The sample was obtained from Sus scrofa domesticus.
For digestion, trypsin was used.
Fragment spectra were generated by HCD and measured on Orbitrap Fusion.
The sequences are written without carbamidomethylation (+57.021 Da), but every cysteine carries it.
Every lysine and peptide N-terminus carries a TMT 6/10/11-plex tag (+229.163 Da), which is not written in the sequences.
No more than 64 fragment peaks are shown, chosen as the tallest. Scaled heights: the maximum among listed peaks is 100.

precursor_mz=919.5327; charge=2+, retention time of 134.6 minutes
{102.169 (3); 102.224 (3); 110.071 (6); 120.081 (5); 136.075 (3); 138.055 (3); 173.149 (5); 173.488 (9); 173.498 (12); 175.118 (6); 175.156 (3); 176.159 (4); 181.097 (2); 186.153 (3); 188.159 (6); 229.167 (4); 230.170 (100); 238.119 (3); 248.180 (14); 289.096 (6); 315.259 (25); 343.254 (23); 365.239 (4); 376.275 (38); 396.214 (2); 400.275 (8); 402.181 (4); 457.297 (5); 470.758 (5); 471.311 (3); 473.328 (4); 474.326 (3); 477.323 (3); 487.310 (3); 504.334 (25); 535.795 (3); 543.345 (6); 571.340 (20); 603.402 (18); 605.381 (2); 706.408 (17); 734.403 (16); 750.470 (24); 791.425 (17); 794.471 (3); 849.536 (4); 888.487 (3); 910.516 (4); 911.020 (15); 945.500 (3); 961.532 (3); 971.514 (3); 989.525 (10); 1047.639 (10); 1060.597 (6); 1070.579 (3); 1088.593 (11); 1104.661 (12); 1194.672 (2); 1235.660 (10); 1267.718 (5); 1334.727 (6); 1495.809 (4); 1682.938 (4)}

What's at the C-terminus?
The residue is lysine (K).

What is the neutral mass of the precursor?
It comes to 1837.051 Da, via (m/z − 1.00728) × 2.

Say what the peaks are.
y1 (376.275) | y2 (504.334) | y3 (603.402) | y4 (750.470) | y5 (849.536) | y7 (1047.639) | y8 (1104.661) | y9 (1267.718) | y12 (1495.809) | b1 (343.254) | b2 (400.275) | b3 (457.297) | b4 (571.340) | b5 (734.403) | b6 (791.425) | b8 (989.525) | b9 (1088.593) | b10 (1235.660) | b11 (1334.727) | y2-NH3 (487.310) | b8-H2O (971.514) | b9-H2O (1070.579) | a1 (315.259) | a4 (543.345) | a5 (706.408) | a8 (961.532) | a9 (1060.597) | parent-NH3++ (911.020) | immonium F (120.081) | immonium Y (136.075) | intact tag (230.170)

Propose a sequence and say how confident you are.
IGGNYGPTVFVQK (0.99)

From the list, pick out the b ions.
b1, b2, b3, b4, b5, b6, b8, b9, b10 and b11.

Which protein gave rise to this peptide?
Branched-chain-amino-acid aminotransferase, mitochondrial (BCAT2, A0A8D1P2D0), residues 436 to 448.